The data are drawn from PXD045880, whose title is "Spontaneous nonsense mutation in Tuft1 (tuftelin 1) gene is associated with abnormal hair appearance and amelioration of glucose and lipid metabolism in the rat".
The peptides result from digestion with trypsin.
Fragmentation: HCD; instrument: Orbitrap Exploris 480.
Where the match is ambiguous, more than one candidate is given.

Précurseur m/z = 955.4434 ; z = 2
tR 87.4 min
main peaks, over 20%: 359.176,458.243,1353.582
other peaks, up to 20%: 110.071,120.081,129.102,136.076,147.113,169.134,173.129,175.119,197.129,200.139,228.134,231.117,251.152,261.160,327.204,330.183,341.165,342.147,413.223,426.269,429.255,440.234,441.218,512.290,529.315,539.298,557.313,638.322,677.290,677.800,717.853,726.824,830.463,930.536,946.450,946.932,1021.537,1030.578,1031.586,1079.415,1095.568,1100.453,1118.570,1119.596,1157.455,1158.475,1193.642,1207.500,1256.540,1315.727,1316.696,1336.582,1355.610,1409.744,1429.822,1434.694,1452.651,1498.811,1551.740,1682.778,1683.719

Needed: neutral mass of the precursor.
Mass (neutral) 1908.872 Da, computed as (m/z − 1.00728) × 2.

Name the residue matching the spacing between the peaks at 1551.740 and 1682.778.
The gap is 131.038, which matches methionine (M), residue mass 131.040.

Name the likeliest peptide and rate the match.
QVMVVPVGPTC[Methylthio]DEYAQK - very high, 99%

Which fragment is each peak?
129.102 (y1-18); 136.076 (imm. Y); 147.113 (y1); 169.134 (internal-VP-28); 197.129 (internal-VP); 200.139 (a2); 228.134 (b2); 231.117 (internal-VM); 330.183 (internal-VMV); 341.165 (b3-18); 342.147 (b3-17); 359.176 (b3); 429.255 (internal-VMVV); 440.234 (b4-18); 441.218 (b4-17); 458.243 (b4); 529.315 (a5); 539.298 (b5-18); 557.313 (b5); 638.322 (y5); 677.290 (y12(2+)); 726.824 (y13(2+)); 946.450 (p-18(2+)); 946.932 (p-17(2+)); 1100.453 (y9); 1157.455 (y10); 1256.540 (y11); 1353.582 (y12); 1452.651 (y13); 1551.740 (y14); 1682.778 (y15)

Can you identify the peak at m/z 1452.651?
The peak at m/z 1452.651 is the ion y13, which here means the last 13 residues (VPVGPTCDEYAQK), charge 1+.

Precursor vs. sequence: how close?
We calculate m/z 955.4465, so the error is -3.2 ppm.